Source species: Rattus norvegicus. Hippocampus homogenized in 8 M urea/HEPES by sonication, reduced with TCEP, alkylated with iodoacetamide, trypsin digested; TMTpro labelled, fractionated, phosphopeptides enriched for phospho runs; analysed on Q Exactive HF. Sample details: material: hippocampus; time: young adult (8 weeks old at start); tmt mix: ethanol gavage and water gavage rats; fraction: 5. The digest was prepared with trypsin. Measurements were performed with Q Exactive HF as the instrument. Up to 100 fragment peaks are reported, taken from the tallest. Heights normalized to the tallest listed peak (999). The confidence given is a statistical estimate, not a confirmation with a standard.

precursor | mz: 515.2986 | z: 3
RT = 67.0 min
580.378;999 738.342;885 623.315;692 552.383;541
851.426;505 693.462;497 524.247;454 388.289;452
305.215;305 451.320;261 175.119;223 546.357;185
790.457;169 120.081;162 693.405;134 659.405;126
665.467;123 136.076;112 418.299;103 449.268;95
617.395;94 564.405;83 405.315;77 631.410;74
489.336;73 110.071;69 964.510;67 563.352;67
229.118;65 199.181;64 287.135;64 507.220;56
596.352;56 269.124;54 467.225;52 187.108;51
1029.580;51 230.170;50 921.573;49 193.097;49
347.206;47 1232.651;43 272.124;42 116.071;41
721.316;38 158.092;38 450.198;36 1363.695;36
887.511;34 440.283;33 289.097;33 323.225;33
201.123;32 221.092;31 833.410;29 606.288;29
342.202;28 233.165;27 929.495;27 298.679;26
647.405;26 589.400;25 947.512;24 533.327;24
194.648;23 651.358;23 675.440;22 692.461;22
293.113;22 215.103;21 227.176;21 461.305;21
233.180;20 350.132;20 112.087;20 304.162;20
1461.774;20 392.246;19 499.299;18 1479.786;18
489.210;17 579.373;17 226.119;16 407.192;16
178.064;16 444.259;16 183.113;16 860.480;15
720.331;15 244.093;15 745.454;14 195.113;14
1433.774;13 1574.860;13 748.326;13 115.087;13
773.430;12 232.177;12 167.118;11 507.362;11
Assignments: y1 at 175.119; y2 at 304.162; y3 at 467.225; y4 at 524.247; y5 at 623.315; y6 at 738.342; y7 at 851.426; y8 at 964.510; b2 at 580.378; b3 at 693.462; b5 at 921.573; y1-NH3 at 158.092; y2-NH3 at 287.135; y3-NH3 at 450.198; y4-NH3 at 507.220; y5-NH3 at 606.288; y6-H2O at 720.331; y6-NH3 at 721.316; y7-H2O at 833.410; b2-NH3 at 563.352; a1 at 405.315; a2 at 552.383; a3 at 665.467; internal DV-CO at 187.108; internal GY-CO at 193.097; internal II-CO at 199.181; internal ID-CO at 201.123; internal DV at 215.103; internal GY at 221.092; internal II at 227.176; internal ID at 229.118; internal DVG at 272.124; internal YE at 293.113; internal IID at 342.202; internal GYE at 350.132; imm(R-NH3) at 112.087; imm(F) at 120.081; imm(Y) at 136.076; cleaved tag at 305.215
Peptide: K(tmtpro)FIIDVGYER (95%)
Mods: a TMTpro tag on K1; Calculated monoisotopic mass: 1542.8731 Da; Matched intensity: 68%; Bond coverage: 8 of 9; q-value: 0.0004; Protein's organism: Rattus norvegicus; Order taken from the database: K1-F2